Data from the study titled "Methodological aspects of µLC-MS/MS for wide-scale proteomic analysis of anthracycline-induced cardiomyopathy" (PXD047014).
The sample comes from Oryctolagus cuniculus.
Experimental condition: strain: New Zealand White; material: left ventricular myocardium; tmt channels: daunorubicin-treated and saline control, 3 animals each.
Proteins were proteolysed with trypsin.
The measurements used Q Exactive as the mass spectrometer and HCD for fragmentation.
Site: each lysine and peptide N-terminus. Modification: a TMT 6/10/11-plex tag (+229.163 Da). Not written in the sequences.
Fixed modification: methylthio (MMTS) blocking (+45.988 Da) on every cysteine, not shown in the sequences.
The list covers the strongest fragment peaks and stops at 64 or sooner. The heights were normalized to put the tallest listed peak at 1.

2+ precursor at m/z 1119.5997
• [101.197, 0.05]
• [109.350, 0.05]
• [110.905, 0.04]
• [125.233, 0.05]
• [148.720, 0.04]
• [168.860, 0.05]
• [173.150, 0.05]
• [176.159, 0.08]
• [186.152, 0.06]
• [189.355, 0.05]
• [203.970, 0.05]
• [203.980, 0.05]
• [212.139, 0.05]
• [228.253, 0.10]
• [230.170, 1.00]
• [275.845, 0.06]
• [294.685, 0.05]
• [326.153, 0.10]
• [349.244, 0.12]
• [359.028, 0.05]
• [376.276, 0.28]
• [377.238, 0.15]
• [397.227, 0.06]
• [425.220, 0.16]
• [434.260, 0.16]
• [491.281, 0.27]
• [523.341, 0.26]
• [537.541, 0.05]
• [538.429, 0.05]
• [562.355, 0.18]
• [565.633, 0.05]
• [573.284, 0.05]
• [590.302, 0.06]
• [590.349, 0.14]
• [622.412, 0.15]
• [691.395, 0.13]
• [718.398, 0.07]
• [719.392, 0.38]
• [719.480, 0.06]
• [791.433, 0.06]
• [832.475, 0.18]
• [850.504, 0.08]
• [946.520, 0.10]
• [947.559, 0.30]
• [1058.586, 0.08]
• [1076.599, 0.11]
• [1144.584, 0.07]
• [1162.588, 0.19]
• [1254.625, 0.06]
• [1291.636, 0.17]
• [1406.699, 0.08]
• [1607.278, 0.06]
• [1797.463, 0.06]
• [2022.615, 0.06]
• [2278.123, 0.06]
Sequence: FGGVELNTDEPPMVFK (99%)
Modified residues: only the fixed ones
Formula: C97[13C]8H162N20[15N]2O29S
Precursor mass error: +1.8 ppm
Explained intensity: 72%
Backbone bonds with an ion: 13 of 15
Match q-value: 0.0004
Identified fragments: 230.17 whole tag; 719.39 b5; 947.56 y6; 376.28 y1; 491.28 b3; 523.34 y2; 1162.59 b9; 832.48 b6; 562.36 a4; 1291.64 b10; 434.26 b2; 425.22 PPMV internal; 377.24 b1; 622.41 y3; 590.35 b4; 691.40 a5; 349.24 a1; 1076.60 y7; 946.52 b7; 326.15 PPM internal; 850.50 y5; 1058.59 y7-H2O; 1144.58 b9-H2O